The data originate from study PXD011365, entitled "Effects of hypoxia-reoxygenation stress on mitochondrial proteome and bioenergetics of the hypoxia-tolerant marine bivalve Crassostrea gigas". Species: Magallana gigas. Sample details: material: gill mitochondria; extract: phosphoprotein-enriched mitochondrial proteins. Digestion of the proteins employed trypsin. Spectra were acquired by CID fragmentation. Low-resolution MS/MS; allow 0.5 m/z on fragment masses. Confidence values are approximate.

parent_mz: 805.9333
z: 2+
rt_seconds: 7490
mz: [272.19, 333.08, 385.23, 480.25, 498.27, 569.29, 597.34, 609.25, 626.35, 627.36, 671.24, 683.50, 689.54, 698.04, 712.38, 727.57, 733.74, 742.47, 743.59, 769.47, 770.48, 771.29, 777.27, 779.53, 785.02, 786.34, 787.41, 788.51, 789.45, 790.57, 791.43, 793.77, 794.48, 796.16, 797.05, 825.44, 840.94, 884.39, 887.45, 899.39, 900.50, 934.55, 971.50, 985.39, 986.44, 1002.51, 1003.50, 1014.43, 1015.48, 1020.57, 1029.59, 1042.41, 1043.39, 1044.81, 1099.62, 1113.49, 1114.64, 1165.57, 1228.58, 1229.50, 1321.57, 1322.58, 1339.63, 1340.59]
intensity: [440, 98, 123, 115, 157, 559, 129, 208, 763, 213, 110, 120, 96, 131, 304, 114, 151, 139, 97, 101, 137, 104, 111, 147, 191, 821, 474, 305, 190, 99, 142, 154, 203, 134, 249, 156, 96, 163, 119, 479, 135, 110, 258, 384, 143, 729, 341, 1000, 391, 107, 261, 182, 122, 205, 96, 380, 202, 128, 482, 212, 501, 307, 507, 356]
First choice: VGLLDVDLC(cam)GPSIPR
ID confidence: firm, 99%
Intensity explained: 61%; Cleavages seen: 10 of 14; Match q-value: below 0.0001; Precursor neutral mass: 1609.852 Da; Order not fixed by the main ion series: V1-L3, P11-S12, P14-R15
Fragment ions: 272.19 [y2], 385.23 [y3], 480.25 [b5-H2O], 498.27 [b5], 569.29 [y5], 597.34 [b6], 609.25 [y6-NH3], 626.35 [y6], 627.36 [y6 isotope], 671.24 [y12 2+], 712.38 [b7], 786.34 [y7], 787.41 [y7 isotope], 797.05 [precursor-H2O 2+], 825.44 [b8], 899.39 [y8], 900.50 [y8 isotope], 985.39 [b9], 986.44 [b9 isotope], 1014.43 [y9], 1015.48 [y9 isotope], 1042.41 [b10], 1043.39 [b10 isotope], 1113.49 [y10], 1114.64 [y10 isotope], 1228.58 [y11], 1229.50 [y11 isotope], 1339.63 [b13], 1340.59 [b13 isotope]